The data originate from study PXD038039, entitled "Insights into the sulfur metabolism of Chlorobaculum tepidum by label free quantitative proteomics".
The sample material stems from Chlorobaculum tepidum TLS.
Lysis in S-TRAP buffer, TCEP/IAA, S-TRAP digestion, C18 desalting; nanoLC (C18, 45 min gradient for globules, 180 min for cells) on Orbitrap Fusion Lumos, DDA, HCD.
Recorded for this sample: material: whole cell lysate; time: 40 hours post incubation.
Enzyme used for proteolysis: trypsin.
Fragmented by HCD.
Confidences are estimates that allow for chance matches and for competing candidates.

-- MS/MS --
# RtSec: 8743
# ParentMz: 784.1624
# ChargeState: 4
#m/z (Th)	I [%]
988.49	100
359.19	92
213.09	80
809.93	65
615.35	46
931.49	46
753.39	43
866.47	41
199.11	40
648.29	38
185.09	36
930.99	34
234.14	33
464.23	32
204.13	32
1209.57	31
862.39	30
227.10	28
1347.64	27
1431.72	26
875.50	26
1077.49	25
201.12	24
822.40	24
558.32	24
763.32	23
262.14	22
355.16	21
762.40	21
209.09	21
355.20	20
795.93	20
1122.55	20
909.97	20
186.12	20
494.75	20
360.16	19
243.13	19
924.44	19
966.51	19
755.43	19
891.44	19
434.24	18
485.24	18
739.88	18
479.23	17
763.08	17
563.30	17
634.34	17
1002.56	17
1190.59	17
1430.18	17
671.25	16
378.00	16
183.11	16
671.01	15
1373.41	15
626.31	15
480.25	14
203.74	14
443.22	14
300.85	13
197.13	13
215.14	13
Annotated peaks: y2 +SK (234.14); y4 +TE (464.23); y5 +V (563.30); y6 +A (634.34); y7 +Q (762.40); y8 +E (891.44); y9 +P (988.49); y9^2 (494.75); b7 (755.43); b14^2 (753.39); b15^2 +L (809.93); b16^2 +L (866.47); b17^2 +E (930.99); b18^2 +A (966.51); int. PEQ (355.16); int. KPE (355.20); int. PEQAVT (626.31); b17^2 iso1 (931.49)
First choice: TSIKPEVVVGNHDELLEALTPEQAVTESK (0.90)
PTMs: none | Elemental formula: C136H225N35O49 | Intensity explained: 34% | Backbone bonds with an ion: 13 of 28 | Protein match: Iron-sulfur cluster-binding protein, gltD family (CT0854, Q8KE38) | Position in protein: 484-512 | Organism: Chlorobaculum tepidum | Observed mass: 3132.620 Da | Order taken from the database: T1-V7, V8-E14, L19-T20, T26-E27, S28-K29
Likely co-fragmented peptide: EPYLGFGPAAHSFLVDGDAETR [z=3] - b2 (227.10); y6 (648.29); y7 (763.32); y8 (862.39); y10 (1122.55); y11 (1209.57)